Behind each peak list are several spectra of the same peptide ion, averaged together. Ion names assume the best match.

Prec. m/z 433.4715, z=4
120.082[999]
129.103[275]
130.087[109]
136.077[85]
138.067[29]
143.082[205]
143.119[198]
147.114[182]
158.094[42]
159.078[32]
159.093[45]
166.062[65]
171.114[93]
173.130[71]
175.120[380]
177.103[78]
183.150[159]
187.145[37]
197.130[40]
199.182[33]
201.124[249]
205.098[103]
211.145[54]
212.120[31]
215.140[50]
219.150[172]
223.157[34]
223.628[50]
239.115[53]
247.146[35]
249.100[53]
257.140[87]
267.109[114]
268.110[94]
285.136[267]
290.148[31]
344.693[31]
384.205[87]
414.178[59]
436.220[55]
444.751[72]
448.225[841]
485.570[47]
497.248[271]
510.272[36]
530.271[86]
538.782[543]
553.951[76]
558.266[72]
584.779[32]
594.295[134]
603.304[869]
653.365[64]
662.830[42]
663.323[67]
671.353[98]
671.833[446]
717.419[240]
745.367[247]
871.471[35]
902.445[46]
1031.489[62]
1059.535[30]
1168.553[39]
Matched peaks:
- 175.120: y_1 +R
- 290.148: y_2 +D
- 223.628: y_3^2+ +R
- 344.693: y_5^2+ +IE
- 444.751: y_7^2+ +SI
- 510.272: y_8^2+ +M
- 538.782: y_9^2+ +G
- 603.304: y_10^2+ +E
- 671.833: y_11^2+ +H
- 448.225: y_11^3+
- 745.367: y_12^2+ +F
- 497.248: y_12^3+
- 530.271: y_13^3+ +V
- 553.951: y_14^3+ +A
- 143.082: b_2 +AA
- 158.094: y_1-NH3
- 558.266: y_4-NH3
- 671.353: y_5-NH3
- 871.471: y_7-NH3
- 1059.535: y_9-NH3
- 594.295: y_10-H2O^2+
- 662.830: y_11-H2O^2+
- 663.323: y_11-NH3^2+
- 143.119: internal AV-CO
- 171.114: internal AV
- 173.130: internal SI-CO
- 201.124: internal SI
- 219.150: internal VF-CO
- 239.115: internal HE-CO
- 247.146: internal VF
- 249.100: internal HE-H2O
- 257.140: internal FH-CO
- 267.109: internal HE
- 285.136: internal FH
- 384.205: internal VFH
- 414.178: internal FHE
- 120.082: F immonium
Putative peptide: AAVFHEGMSIIERDR [99%]
PTMs: none | Formula: C74H119N23O23S | Theoretical neutral mass: 1729.8570 Da | Order not fixed by the main ion series: S9-I10, I11-E12

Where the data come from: Origin (species): Escherichia coli. The experiment used HCD for fragmentation.